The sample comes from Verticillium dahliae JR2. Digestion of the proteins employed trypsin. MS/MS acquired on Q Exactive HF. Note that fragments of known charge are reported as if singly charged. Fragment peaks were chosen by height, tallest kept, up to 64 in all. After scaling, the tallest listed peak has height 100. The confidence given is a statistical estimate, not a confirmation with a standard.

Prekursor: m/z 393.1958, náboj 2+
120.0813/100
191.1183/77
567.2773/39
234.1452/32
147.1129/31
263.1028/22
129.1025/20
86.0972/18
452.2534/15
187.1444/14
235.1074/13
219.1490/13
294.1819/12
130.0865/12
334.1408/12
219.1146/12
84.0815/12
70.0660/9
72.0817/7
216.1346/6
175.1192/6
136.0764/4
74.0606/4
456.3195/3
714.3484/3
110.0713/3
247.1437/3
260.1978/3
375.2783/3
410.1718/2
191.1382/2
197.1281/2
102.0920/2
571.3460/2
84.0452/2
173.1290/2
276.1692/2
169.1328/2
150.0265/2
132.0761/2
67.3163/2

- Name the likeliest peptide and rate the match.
    AFDFASK [near certain, 98%]

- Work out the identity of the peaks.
  120.0813 = imm F, 191.1183 = a2, 567.2773 = y5, 234.1452 = y2, 147.1129 = y1, 263.1028 = int. FD, 129.1025 = y1-H2O, 452.2534 = y4, 235.1074 = int. FD-CO, 130.0865 = y1-NH3, 334.1408 = b3, 219.1146 = b2, 84.0815 = imm K-NH3, 216.1346 = y2-H2O, 714.3484 = y6, 410.1718 = int. FDF

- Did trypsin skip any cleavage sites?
  None were missed.

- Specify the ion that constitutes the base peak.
  m/z 120.0813 is due to imm F, that is, the immonium ion of phenylalanine.

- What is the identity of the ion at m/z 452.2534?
  You are looking at y4 at m/z 452.2534, which corresponds to the last 4 residues (FASK), charge 1+.